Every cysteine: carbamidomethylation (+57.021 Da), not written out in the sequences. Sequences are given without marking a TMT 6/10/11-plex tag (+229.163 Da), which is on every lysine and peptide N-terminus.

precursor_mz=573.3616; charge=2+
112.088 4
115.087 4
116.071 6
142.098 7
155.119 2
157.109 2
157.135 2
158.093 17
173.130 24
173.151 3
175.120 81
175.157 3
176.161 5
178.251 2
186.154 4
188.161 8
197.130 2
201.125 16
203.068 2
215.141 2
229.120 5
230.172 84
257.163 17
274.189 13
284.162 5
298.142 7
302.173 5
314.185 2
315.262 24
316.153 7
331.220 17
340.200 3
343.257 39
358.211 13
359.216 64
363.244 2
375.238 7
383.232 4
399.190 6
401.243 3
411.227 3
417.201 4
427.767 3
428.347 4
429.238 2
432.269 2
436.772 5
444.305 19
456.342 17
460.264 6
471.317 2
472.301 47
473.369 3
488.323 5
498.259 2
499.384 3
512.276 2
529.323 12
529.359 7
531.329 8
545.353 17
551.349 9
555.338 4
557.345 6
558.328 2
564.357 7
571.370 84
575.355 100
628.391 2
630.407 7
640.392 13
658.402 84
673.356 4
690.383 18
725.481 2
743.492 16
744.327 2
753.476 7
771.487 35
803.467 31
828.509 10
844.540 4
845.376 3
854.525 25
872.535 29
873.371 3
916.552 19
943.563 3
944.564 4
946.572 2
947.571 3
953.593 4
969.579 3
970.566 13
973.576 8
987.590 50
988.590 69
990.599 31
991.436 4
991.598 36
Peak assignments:
ion	m/z
y5	575.355
b3	571.370
cleaved tag	230.172
b4	658.402
y1	175.120
b1	343.257
b5	771.487
y7	803.467
b6	872.535
b6-H2O	854.525
a1	315.262
int(SI-CO)	173.130
y6	690.383
y1-NH3	158.093
b2	456.342
y2-NH3	257.163
int(SI)	201.125
a5	743.492
b4-H2O	640.392
y3-NH3	358.211
y2	274.189
parent-H2O²⁺	564.357
y3	375.238
int(IDS-H2O)	298.142
int(IDS)	316.153
b5-H2O	753.476
a4	630.407
y5-H2O	557.345
int(SIT)	302.173
int(ID)	229.120
y4	488.323
int(SIT-H2O)	284.162
a6	844.540
a2	428.347
y6-NH3	673.356
imm R-NH3	112.088
int(DSIT)	417.201
b7-H2O	953.593
int(SITV)	401.243
int(IDSI)	429.238
int(IT)	215.141
y1-H2O	157.109
int(IT-H2O)	197.130
int(DS)	203.068
y5-NH3	558.328
Peptide call: LIDSITVR 0.99
Modified residues: only the fixed ones; Mass error: +5.9 ppm; Intensity explained: 61%; Bond coverage: 7 of 7; Protein: Transcriptional regulator, GntR family (Dhaf_2044, B8FRU3); Protein positions: 155-162; Measured neutral mass: 1144.709 Da

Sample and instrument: Source organism: Desulfitobacterium hafniense DCB-2. Sample details: strain: DCB-2; material: cells; extract: OFF-Gel peptide fraction; fraction: 07. Protein digestion was performed with trypsin. Note that the data were acquired on Orbitrap Fusion Lumos with HCD fragmentation.